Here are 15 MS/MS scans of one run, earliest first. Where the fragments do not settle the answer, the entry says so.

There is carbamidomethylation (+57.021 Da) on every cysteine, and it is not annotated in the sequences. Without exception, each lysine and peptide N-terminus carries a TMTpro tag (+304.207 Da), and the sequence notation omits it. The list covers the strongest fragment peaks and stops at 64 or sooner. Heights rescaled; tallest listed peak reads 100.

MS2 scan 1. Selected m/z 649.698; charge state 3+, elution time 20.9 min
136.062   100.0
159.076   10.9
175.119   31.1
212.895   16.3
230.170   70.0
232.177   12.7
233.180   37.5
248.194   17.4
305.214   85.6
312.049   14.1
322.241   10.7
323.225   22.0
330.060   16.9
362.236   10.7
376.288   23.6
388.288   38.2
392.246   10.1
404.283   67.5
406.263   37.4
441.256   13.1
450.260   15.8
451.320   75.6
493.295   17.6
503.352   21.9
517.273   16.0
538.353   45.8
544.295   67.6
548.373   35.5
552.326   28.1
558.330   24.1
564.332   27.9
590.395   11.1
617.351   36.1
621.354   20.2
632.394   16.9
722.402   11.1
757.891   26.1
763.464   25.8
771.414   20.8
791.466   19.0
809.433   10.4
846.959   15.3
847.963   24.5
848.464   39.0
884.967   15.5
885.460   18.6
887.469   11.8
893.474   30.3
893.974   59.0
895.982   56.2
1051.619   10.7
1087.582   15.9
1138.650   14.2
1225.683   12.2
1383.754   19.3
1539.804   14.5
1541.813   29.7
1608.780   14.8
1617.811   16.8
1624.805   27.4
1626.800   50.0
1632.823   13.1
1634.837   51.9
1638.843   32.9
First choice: TSQLGGSPFYPGK
Certainty: unlikely
Next best: TGGTTFGRHLVQNVR, unlikely
Precursor neutral mass: 1946.072 Da
Annotated peaks, taking the likeliest candidate: 451.32 y1 | 1541.81 y12 | 771.41 y12++ | 406.26 b1 | 493.30 b2 | 621.35 b3 | 791.47 b5 | 848.46 b6 | 763.46 a5 | 305.21 whole tag

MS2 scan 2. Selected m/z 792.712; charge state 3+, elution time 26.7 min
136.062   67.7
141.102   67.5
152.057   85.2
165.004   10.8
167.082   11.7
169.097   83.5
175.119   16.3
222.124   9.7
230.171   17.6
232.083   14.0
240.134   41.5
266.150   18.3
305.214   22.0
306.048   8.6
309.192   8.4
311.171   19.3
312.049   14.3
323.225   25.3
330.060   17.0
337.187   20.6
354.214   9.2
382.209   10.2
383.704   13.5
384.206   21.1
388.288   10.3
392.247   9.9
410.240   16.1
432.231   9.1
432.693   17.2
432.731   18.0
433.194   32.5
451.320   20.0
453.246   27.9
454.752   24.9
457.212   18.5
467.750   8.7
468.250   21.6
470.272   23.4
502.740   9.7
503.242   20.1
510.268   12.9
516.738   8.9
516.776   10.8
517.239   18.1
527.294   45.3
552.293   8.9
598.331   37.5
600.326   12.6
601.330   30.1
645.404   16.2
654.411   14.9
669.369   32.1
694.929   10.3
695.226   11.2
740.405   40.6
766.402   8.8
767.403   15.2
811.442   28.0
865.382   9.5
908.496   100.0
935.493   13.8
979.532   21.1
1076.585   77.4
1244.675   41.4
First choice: unknown
Precursor neutral mass: 2375.114 Da

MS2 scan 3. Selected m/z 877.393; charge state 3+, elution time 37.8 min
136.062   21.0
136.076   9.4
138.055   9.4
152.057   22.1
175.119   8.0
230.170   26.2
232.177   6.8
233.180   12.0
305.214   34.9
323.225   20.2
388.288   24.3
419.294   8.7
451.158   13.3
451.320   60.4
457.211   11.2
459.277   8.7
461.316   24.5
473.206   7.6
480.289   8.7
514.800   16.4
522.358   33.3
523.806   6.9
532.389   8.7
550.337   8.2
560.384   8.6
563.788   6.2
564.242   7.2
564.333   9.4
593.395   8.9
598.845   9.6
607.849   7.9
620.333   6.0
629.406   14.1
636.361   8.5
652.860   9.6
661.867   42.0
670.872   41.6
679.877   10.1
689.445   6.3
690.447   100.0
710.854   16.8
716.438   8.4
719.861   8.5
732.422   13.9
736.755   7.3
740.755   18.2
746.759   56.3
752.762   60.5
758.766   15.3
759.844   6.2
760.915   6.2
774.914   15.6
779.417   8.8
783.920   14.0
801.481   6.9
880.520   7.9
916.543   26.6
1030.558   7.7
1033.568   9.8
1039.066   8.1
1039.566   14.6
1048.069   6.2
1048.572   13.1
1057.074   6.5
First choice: RVS[Phospho]SSRS[Phospho]VS[Phospho]GS[Phospho]PEPAAK
Certainty: possible
Next best: RVSSS[Phospho]RS[Phospho]VS[Phospho]GS[Phospho]PEPAAK, unlikely; RVSS[Phospho]SRS[Phospho]VS[Phospho]GS[Phospho]PEPAAK, unlikely
Precursor neutral mass: 2629.157 Da
Annotated peaks, taking the likeliest candidate: 451.32 y1 | 522.36 y2 | 593.40 y3 | 690.45 y4 | 916.54 y6 | 461.32 b1 | 560.38 b2 | 801.48 y5-H2O | 629.41 b3-H3PO4 | 716.44 b4-H3PO4 | 480.29 b6-H3PO4++ | 563.79 b7-H3PO4++ | 532.39 a2 | 305.21 whole tag

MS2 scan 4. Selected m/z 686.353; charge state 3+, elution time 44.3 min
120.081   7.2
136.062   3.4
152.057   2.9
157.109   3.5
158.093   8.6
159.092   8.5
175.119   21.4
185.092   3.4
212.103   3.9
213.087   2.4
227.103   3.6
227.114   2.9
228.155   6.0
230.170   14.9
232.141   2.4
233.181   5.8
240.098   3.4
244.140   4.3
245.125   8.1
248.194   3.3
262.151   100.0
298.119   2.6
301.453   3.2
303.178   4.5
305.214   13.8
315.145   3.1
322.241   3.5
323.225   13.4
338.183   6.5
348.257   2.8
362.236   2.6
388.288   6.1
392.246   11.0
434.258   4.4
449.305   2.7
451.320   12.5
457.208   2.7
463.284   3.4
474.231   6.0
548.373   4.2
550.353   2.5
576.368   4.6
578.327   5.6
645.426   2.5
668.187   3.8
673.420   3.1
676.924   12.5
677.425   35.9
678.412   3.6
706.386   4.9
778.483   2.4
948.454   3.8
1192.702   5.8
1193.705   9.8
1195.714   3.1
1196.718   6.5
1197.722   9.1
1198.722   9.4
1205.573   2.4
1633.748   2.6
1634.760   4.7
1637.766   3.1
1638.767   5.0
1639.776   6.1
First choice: no reliable match
Precursor neutral mass: 2056.037 Da

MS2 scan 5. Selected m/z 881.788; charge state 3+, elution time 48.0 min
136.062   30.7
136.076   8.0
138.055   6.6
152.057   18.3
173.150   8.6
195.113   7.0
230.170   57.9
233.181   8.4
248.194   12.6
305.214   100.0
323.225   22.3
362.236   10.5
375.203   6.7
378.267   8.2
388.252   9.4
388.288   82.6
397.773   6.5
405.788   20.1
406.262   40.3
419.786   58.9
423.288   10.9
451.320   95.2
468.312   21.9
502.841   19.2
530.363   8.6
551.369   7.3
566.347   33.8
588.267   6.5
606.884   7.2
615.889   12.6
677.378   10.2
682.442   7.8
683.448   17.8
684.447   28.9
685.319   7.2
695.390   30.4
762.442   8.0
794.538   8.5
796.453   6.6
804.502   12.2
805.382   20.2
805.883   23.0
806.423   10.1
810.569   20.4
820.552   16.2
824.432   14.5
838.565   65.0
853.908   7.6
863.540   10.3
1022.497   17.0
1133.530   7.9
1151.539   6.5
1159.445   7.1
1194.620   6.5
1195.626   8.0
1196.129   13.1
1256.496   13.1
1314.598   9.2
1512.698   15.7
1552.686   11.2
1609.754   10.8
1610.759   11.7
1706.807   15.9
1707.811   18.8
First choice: TKPPPTYES[Phospho]EEEDK as its M+1 isotope
Certainty: confident
Mods: phosphorylation on S9; Precursor neutral mass: 2642.342 Da (M+1 peak)
Annotated peaks: 451.32 y1 | 566.35 y2 | 695.39 y3 | 824.43 y4 | 406.26 b1 | 838.57 b2 | 419.79 b2++ | 468.31 b3++ | 615.89 b6++ | 677.38 y3-H2O | 806.42 y4-H2O | 1022.50 y6-H3PO4 | 1151.54 y7-H3PO4 | 1314.60 y8-H3PO4 | 1512.70 y10-H3PO4 | 1609.75 y11-H3PO4 | 805.38 y11-H3PO4++ | 1706.81 y12-H3PO4 | 853.91 y12-H3PO4++ | 820.55 b2-H2O | 606.88 b6-H2O++ | 796.45 b9-H3PO4++ | 378.27 a1 | 810.57 a2 | 195.11 internal-PP | 530.36 internal-KP | 588.27 internal-PPTYE | 685.32 internal-PPPTYE | 136.08 Y immonium | 305.21 whole tag | 805.88 y11-H3PO4++ 13C | 1610.76 y11-H3PO4 13C | 1707.81 y12-H3PO4 13C

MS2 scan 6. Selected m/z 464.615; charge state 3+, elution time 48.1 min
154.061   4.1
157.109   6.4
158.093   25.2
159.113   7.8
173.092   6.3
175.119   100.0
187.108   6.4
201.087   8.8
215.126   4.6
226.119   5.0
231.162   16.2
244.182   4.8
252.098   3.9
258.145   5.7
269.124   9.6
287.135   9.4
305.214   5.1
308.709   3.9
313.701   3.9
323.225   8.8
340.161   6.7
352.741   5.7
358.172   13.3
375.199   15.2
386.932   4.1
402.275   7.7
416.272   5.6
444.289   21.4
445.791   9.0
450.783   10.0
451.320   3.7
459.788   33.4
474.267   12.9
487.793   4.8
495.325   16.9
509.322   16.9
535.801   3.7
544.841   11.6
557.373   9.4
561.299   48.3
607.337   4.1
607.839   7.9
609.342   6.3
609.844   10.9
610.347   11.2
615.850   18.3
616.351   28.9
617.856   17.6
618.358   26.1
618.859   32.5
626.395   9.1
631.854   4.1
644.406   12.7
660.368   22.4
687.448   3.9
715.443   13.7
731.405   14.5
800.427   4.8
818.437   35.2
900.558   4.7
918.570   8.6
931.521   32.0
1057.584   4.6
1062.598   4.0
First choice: RISAVSVAQ[Deamidated]R
Certainty: confident
Mods: deamidation on Q9; Precursor neutral mass: 1390.823 Da
Annotated peaks: 175.12 y1 | 375.20 y3 | 474.27 y4 | 561.30 y5 | 660.37 y6 | 731.41 y7 | 818.44 y8 | 931.52 y9 | 231.16 b1++ | 416.27 b5++ | 918.57 b6 | 459.79 b6++ | 509.32 b7++ | 544.84 b8++ | 157.11 y1-H2O | 158.09 y1-NH3 | 287.14 y2-NH3 | 358.17 y3-NH3 | 800.43 y8-H2O | 557.37 b2-NH3 | 644.41 b3-NH3 | 715.44 b4-NH3 | 900.56 b6-H2O | 450.78 b6-H2O++ | 159.11 internal-VS-CO | 173.09 internal-AQ[Deamidated]-CO | 187.11 internal-VS | 201.09 internal-AQ[Deamidated] | 258.15 internal-SAV | 305.21 whole tag

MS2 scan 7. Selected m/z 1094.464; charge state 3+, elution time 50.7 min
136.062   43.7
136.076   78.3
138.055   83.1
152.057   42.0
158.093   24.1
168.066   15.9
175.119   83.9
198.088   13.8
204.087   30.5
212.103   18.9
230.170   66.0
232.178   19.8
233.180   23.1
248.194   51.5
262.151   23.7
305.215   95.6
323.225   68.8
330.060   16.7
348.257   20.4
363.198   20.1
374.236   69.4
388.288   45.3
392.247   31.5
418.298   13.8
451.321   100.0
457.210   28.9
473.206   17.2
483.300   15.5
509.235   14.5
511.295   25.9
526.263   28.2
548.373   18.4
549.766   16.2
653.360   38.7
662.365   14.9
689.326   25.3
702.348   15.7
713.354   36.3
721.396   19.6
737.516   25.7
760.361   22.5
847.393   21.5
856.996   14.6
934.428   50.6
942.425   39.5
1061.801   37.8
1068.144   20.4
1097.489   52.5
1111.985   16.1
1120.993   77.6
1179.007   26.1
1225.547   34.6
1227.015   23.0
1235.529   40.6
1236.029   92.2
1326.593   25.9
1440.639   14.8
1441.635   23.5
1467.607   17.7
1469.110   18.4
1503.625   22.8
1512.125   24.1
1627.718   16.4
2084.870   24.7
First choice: SHS[Phospho]DNDRPNCSWNTQYSSAYYTSR as its M+1 isotope
Certainty: likely
Next best: S[Phospho]HSDNDRPNCSWNTQYSSAYYTSR as its M+1 isotope, unlikely
Precursor neutral mass: 3280.370 Da (M+1 peak)
Annotated peaks, taking the likeliest candidate: 175.12 y1 | 262.15 y2 | 363.20 y3 | 526.26 y4 | 689.33 y5 | 760.36 y6 | 847.39 y7 | 934.43 y8 | 1097.49 y9 | 1225.55 y10 | 1326.59 y11 | 1440.64 y12 | 2084.87 y17 | 1120.99 y18++ | 1235.53 y20++ | 392.25 b1 | 158.09 y1-NH3 | 509.24 y4-NH3 | 1111.99 y18-H2O++ | 1227.02 y20-NH3++ | 511.30 b2-H2O | 713.35 b4-H3PO4 | 942.43 b6-H3PO4 | 549.77 b7-H3PO4++ | 136.08 Y immonium | 305.22 whole tag | 1236.03 y20++ 13C | 1441.64 y12 13C

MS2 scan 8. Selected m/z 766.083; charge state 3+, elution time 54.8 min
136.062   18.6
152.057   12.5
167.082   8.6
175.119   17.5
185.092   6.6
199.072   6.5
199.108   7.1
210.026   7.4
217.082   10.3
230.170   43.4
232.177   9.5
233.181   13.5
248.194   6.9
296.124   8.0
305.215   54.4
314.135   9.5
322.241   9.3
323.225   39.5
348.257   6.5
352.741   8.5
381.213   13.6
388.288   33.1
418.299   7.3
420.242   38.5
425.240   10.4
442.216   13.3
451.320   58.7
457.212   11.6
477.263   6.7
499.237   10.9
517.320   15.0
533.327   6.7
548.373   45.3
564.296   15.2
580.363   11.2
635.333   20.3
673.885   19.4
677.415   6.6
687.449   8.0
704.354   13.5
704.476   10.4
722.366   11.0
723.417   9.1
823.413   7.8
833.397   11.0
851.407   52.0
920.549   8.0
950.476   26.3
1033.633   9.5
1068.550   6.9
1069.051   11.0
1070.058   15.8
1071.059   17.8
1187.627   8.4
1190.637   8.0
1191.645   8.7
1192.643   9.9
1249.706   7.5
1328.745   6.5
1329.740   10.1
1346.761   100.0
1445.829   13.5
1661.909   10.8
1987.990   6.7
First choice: none found
Precursor neutral mass: 2295.227 Da

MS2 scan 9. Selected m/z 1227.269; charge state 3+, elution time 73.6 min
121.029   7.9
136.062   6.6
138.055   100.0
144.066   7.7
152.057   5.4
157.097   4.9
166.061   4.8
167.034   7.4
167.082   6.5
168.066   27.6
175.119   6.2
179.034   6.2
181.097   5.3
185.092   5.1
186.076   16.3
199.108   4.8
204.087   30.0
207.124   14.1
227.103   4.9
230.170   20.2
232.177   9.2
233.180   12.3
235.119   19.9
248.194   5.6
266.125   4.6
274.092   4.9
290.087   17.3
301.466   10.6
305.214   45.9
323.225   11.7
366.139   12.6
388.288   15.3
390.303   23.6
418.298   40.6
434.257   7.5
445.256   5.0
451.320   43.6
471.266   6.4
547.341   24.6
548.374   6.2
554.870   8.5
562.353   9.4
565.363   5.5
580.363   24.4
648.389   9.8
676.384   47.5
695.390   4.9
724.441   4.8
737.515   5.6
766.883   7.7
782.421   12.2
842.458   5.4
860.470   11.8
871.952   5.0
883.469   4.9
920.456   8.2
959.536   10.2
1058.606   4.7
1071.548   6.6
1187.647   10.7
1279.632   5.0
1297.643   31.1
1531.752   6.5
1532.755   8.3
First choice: IEEPSVVETTHQDS[Phospho]PLPHPESTTSDEK as its M+2 isotope
Certainty: possible
Next best: IEEPSVVET[Phospho]THQDSPLPHPESTTSDEK as its M+2 isotope, unlikely; IEEPSVVETT[Phospho]HQDSPLPHPESTTSDEK as its M+2 isotope, unlikely
Precursor neutral mass: 3678.785 Da (M+2 peak)
Annotated peaks, taking the likeliest candidate: 451.32 y1 | 580.36 y2 | 695.39 y3 | 782.42 y4 | 883.47 y5 | 1071.55 y7 | 1297.64 y9 | 1531.75 y11 | 418.30 b1 | 547.34 b2 | 676.38 b3 | 860.47 b5 | 959.54 b6 | 1058.61 b7 | 1187.65 b8 | 562.35 y2-H2O | 1279.63 y9-H2O | 842.46 b5-H2O | 390.30 a1 | 648.39 a3 | 445.26 internal-PLPH | 305.21 whole tag | 1532.76 y11 13C

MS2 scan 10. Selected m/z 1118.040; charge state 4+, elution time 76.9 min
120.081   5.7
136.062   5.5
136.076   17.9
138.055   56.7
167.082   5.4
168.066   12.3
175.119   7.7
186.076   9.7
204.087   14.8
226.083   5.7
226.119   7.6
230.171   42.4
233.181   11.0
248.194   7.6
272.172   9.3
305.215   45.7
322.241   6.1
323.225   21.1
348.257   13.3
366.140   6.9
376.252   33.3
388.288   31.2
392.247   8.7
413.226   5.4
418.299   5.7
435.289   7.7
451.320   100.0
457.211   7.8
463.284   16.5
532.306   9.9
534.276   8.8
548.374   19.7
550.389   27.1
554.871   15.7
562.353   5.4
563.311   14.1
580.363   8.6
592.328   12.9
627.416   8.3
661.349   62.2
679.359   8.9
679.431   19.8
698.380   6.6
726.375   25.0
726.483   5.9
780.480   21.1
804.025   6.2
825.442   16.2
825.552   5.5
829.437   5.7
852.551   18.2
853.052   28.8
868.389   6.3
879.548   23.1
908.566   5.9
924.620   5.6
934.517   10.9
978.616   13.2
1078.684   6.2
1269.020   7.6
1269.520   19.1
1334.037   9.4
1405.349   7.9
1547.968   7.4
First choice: ASES[Phospho]PAGGGSSECRDGEEEENDEPPKVVVTEVK as its M+2 isotope
Certainty: possible
Next best: ASESPAGGGS[Phospho]SECRDGEEEENDEPPKVVVTEVK as its M+2 isotope, unlikely; ASESPAGGGSS[Phospho]ECRDGEEEENDEPPKVVVTEVK as its M+2 isotope, unlikely; ASESPAGGGS[Phospho]SECRDGEEEEN[Deamidated]DEPPKVVVTEVK as its M+1 isotope, unlikely
Precursor neutral mass: 4468.131 Da (M+2 peak)
Annotated peaks, taking the likeliest candidate: 451.32 y1 | 550.39 y2 | 679.43 y3 | 780.48 y4 | 879.55 y5 | 978.62 y6 | 804.03 y9++ | 852.55 y10++ | 376.25 b1 | 463.28 b2 | 592.33 b3 | 908.57 y11-NH3++ | 661.35 b4-H3PO4 | 829.44 b6-H3PO4 | 1269.02 b22-H3PO4++ | 348.26 a1 | 435.29 a2 | 226.12 internal-PAG | 627.42 internal-PPK | 726.48 internal-PPKV | 825.55 internal-PPKVV | 924.62 internal-PPKVVV | 305.22 whole tag | 853.05 y10++ 13C | 1269.52 b22-H3PO4++ 13C

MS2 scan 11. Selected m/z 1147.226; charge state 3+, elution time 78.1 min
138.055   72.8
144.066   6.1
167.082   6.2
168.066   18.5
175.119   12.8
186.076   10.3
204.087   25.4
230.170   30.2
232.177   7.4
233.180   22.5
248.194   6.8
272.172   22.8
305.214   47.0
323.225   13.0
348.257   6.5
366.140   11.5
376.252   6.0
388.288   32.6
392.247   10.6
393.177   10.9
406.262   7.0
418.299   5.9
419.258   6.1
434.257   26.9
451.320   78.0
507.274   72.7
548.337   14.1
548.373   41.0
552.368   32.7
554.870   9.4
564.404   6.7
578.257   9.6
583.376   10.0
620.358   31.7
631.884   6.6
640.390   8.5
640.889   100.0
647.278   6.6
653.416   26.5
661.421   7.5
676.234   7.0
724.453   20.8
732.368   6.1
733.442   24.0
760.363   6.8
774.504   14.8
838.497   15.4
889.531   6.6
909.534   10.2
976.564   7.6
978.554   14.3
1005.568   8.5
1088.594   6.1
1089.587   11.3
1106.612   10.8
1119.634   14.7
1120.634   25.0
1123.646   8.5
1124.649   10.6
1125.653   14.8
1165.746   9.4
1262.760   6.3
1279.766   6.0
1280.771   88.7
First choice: SDILKDPPS[Phospho]EANS[Phospho]IQS[Phospho]ANATTK
Certainty: probable
Mods: phosphorylation on S9, phosphorylation on S13 and phosphorylation on S16; Precursor neutral mass: 3438.656 Da
Annotated peaks: 451.32 y1 | 552.37 y2 | 653.42 y3 | 724.45 y4 | 838.50 y5 | 909.53 y6 | 392.25 b1 | 507.27 b2 | 620.36 b3 | 733.44 b4 | 1165.75 b5 | 583.38 b5++ | 1280.77 b6 | 640.89 b6++ | 978.55 y7-H3PO4 | 1106.61 y8-H3PO4 | 1262.76 b6-H2O | 631.88 b6-H2O++ | 548.34 internal-KD | 661.42 internal-LKD | 676.23 internal-PPS[Phospho]EAN | 774.50 internal-DILK | 305.21 whole tag

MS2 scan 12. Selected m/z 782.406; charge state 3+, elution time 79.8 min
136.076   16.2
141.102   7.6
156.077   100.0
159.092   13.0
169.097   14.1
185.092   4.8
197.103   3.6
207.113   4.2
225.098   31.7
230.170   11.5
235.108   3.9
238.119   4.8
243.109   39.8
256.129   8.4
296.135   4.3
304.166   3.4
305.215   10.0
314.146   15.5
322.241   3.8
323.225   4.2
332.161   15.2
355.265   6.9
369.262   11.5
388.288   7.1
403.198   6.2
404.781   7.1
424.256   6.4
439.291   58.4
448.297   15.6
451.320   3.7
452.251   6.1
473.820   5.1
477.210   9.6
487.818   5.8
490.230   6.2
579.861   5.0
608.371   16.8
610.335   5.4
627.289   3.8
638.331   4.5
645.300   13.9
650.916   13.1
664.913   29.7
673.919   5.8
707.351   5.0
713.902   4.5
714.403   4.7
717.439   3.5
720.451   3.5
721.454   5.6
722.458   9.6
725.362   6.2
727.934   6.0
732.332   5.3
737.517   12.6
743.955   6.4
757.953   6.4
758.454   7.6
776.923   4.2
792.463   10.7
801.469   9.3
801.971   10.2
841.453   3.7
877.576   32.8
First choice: KAS[Phospho]PPSGLWSPAYASH as its M+1 isotope
Certainty: probable
Mods: phosphorylation on S3; Precursor neutral mass: 2344.196 Da (M+1 peak)
Annotated peaks: 156.08 y1 | 243.11 y2 | 314.15 y3 | 477.21 y4 | 645.30 y6 | 732.33 y7 | 737.52 b1 | 369.26 b1++ | 404.78 b2++ | 713.90 b8++ | 225.10 y2-H2O | 296.14 y3-H2O | 627.29 y6-H2O | 877.58 b3-H3PO4 | 439.29 b3-H3PO4++ | 487.82 b4-H3PO4++ | 579.86 b6-H3PO4++ | 608.37 b7-H3PO4++ | 664.91 b8-H3PO4++ | 757.95 b9-H3PO4++ | 801.47 b10-H3PO4++ | 841.45 b10-H2O++ | 141.10 internal-PA-CO | 169.10 internal-PA | 185.09 internal-PS | 207.11 internal-AY-CO | 235.11 internal-AY | 238.12 internal-SPA-H2O | 256.13 internal-SPA | 332.16 internal-PAY | 403.20 internal-PAYA | 452.25 internal-PPSGL | 490.23 internal-PAYAS | 638.33 internal-PPSGLW | 136.08 Y immonium | 159.09 W immonium | 305.22 whole tag | 714.40 b8++ 13C | 758.45 b9-H3PO4++ 13C | 801.97 b10-H3PO4++ 13C

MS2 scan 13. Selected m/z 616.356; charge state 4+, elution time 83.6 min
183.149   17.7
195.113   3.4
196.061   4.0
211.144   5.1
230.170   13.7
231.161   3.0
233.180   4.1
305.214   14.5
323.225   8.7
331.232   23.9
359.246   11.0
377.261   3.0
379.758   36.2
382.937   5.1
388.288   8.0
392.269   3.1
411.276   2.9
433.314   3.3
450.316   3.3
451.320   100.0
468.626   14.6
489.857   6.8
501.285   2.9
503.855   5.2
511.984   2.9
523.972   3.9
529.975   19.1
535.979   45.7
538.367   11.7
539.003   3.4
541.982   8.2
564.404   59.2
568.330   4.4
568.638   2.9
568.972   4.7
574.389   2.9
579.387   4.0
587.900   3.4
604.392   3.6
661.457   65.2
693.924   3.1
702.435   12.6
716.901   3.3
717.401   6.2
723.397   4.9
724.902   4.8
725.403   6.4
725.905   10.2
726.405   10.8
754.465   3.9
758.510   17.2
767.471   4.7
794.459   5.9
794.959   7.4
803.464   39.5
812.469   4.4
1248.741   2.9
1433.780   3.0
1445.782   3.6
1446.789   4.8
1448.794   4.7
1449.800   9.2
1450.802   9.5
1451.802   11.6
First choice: RKLS[Phospho]VGGDSDPPLK as its M+1 isotope
Certainty: probable
Mods: phosphorylation on S4; Precursor neutral mass: 2461.395 Da (M+1 peak)
Annotated peaks: 451.32 y1 | 564.40 y2 | 661.46 y3 | 331.23 y3++ | 758.51 y4 | 379.76 y4++ | 231.16 b1++ | 503.86 b3++ | 501.29 b8+++ | 568.64 b10+++ | 538.37 b4-H3PO4++ | 587.90 b5-H3PO4++ | 702.44 b8-H3PO4++ | 803.46 b10-H3PO4++ | 183.15 internal-PL-CO | 195.11 internal-PP | 211.14 internal-PL | 305.21 whole tag | 568.97 b10+++ 13C

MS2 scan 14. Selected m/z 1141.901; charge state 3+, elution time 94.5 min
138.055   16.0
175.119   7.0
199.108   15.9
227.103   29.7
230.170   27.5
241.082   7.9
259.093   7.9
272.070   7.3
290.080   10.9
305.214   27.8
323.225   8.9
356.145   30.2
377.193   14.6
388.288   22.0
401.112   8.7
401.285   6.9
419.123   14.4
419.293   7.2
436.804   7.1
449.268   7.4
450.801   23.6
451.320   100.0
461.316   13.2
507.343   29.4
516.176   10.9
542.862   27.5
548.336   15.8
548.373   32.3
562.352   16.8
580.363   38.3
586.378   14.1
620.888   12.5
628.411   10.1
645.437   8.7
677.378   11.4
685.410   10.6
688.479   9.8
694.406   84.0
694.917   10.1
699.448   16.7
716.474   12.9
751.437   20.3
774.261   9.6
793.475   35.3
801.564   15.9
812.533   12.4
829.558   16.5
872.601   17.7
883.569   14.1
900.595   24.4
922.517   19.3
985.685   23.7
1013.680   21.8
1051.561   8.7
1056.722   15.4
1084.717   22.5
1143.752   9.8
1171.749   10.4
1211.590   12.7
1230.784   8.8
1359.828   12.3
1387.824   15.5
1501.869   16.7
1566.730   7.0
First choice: RLAALALASSENSST[Phospho]PEECEEVNEK as its M+1 isotope
Certainty: possible
Next best: RLAALALASSENSS[Phospho]TPEECEEVNEK as its M+1 isotope, unlikely; RLAALALASSENS[Phospho]STPEECEEVNEK as its M+1 isotope, unlikely; RLAALALASS[Phospho]ENSSTPEECEEVNEK as its M+1 isotope, unlikely
Precursor neutral mass: 3422.681 Da (M+1 peak)
Annotated peaks, taking the likeliest candidate: 451.32 y1 | 580.36 y2 | 694.41 y3 | 793.48 y4 | 922.52 y5 | 1051.56 y6 | 1211.59 y7 | 1566.73 y10 | 461.32 b1 | 645.44 b3 | 323.23 b3++ | 716.47 b4 | 829.56 b5 | 900.60 b6 | 450.80 b6++ | 1013.68 b7 | 507.34 b7++ | 1084.72 b8 | 542.86 b8++ | 1171.75 b9 | 586.38 b9++ | 1387.82 b11 | 1501.87 b12 | 751.44 b12++ | 562.35 y2-H2O | 677.38 y3-NH3 | 628.41 b3-NH3 | 699.45 b4-NH3 | 812.53 b5-NH3 | 883.57 b6-NH3 | 620.89 b10-H2O++ | 685.41 b11-H2O++ | 688.48 a4 | 801.56 a5 | 872.60 a6 | 985.69 a7 | 1056.72 a8 | 1143.75 a9 | 1359.83 a11 | 199.11 internal-PE-CO | 227.10 internal-PE | 241.08 internal-EE-H2O | 259.09 internal-EE | 272.07 internal-EC-H2O | 290.08 internal-EC | 356.15 internal-PEE | 401.11 internal-EEC-H2O | 419.12 internal-EEC | 516.18 internal-PEEC | 774.26 internal-PEECEE | 305.21 whole tag

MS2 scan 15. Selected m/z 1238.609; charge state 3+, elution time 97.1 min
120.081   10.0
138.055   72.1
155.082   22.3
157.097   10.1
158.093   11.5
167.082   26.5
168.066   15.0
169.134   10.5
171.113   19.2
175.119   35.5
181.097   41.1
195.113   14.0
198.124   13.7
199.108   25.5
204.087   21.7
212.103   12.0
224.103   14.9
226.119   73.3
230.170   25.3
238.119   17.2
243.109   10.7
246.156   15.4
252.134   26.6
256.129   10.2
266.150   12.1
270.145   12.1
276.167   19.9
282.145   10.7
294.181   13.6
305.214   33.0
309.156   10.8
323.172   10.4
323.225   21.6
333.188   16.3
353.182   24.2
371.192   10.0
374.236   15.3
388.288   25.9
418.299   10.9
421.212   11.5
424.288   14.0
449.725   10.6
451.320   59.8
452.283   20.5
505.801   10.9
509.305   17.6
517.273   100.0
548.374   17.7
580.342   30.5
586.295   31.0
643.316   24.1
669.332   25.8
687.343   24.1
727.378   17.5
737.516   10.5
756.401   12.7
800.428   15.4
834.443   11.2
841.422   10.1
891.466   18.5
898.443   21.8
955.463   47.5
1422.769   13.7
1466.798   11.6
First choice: FGAM[Oxidation]GGGGPSAAGGGTPQPTATPTLNQLLTS[Phospho]PSSAR as its M+1 isotope
Certainty: probable
Mods: oxidation on M4 and phosphorylation on S31; Precursor neutral mass: 3712.805 Da (M+1 peak)
Annotated peaks: 175.12 y1 | 246.16 y2 | 333.19 y3 | 517.27 y5 | 452.28 b1 | 509.31 b2 | 580.34 b3 | 727.38 b4 | 841.42 b6 | 898.44 b7 | 955.46 b8 | 158.09 y1-NH3 | 586.30 y6-H3PO4 | 687.34 y7-H3PO4 | 800.43 y8-H3PO4 | 1466.80 y14-H3PO4 | 834.44 b7-CH4SO | 891.47 b8-CH4SO | 424.29 a1 | 212.10 internal-GGP | 238.12 internal-PSA-H2O | 243.11 internal-AGGG | 252.13 internal-PTA-H2O | 256.13 internal-PSA | 270.15 internal-PTA | 323.17 internal-PQP | 371.19 internal-PTAT | 120.08 F immonium | 305.21 whole tag

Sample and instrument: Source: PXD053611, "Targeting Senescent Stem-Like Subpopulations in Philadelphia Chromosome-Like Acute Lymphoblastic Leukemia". The analysed material came from Mus musculus. Sample details: run type: fraction series; material: leukemia cells from xenograft; health: CRLF2-rearranged Ph-like B-cell acute lymphoblastic leukemia; treatment: ruxolitinib in vivo; extract: TiO2 phosphopeptide enrichment; mixed channels: ruxolitinib 0, 3, 7, 28, 56 days in two xenograft models; fraction: 18. The protease used was trypsin. Spectra from Q Exactive HF, fragmentation method HCD.